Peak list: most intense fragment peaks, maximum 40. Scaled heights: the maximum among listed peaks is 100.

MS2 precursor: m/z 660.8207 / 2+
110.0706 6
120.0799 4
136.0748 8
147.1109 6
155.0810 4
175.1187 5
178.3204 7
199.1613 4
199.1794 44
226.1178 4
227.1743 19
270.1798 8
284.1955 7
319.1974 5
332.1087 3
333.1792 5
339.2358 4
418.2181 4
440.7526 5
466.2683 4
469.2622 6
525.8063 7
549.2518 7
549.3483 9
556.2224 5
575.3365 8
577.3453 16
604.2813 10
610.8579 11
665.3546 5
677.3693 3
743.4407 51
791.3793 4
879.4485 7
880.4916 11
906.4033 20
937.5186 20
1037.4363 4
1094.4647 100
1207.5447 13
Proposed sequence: ILGMDELSEADK
Confidence: 99%
Calculated mass: 1319.6279 Da
Precursor error: -0.8 ppm
Intensity explained: 51%
Cleavages seen: 8 of 11
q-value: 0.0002
Neutral mass: 1319.627 Da
Peptide ends: one end was not made by the enzyme
Stretches of unproven order: E6-L7, S8-E9, A10-D11
Ions assigned: 147.1109 y(1), 199.1794 a(2), 227.1743 b(2), 284.1955 b(3), 333.1792 y(3), 549.2518 y(5), 604.2813 y(11)²⁺, 791.3793 y(7), 906.4033 y(8), 1037.4363 y(9), 1094.4647 y(10), 1207.5447 y(11)

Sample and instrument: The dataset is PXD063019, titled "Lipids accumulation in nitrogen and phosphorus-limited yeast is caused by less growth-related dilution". The study's record names Yarrowia lipolytica and Rhodotorula toruloides. Experimental condition: strain: IFO0880; material: cells; method: label-free data-dependent acquisition, Orbitrap Fusion Lumos. Proteolysis: trypsin. The experiment used HCD for fragmentation.